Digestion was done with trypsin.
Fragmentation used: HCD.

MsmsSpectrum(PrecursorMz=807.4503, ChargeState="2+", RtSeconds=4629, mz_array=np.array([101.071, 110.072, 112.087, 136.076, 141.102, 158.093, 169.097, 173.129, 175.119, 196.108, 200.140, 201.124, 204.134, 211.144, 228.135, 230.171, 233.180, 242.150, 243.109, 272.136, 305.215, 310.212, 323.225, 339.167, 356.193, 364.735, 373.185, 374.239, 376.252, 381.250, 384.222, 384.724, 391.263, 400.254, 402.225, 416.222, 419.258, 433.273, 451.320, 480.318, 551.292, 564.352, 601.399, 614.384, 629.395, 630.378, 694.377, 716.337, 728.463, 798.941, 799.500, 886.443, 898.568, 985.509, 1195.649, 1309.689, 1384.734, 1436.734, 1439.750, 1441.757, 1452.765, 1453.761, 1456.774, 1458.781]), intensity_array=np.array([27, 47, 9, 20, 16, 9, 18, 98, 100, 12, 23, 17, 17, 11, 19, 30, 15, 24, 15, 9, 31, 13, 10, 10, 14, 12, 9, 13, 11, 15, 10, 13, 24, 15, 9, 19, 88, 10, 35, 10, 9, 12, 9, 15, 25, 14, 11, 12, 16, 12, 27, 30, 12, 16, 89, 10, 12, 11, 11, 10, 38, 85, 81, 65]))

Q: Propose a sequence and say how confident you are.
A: (+304.21)-NPLVAVYYTNR
Conf.: 99%

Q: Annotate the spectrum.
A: {"112.087": "immonium R-NH3", "136.076": "immonium Y", "158.093": "y(1)-NH3", "175.119": "y(1)", "272.136": "y(2)-NH3", "305.215": "intact tag", "310.212": "int(PLV)", "373.185": "y(3)-NH3", "381.250": "int(PLVA)", "391.263": "a(1)", "419.258": "b(1)", "480.318": "int(PLVAV)", "601.399": "a(3)", "629.395": "b(3)", "716.337": "y(5)", "728.463": "b(4)", "798.941": "precursor-NH3²⁺", "799.500": "b(5)", "886.443": "y(7)", "898.568": "b(6)", "985.509": "y(8)", "1195.649": "y(10)"}

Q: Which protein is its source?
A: E3 ubiquitin-protein ligase CHIP (STUB1, Q9UNE7, Homo sapiens), residues 56 to 66.

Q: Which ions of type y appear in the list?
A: y1, y5, y7, y8 and y10.

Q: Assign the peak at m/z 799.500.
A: That peak, m/z 799.500, is b(5): the first 5 residues (NPLVA), charge 1+.

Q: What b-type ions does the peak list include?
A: b1, b3, b4, b5 and b6.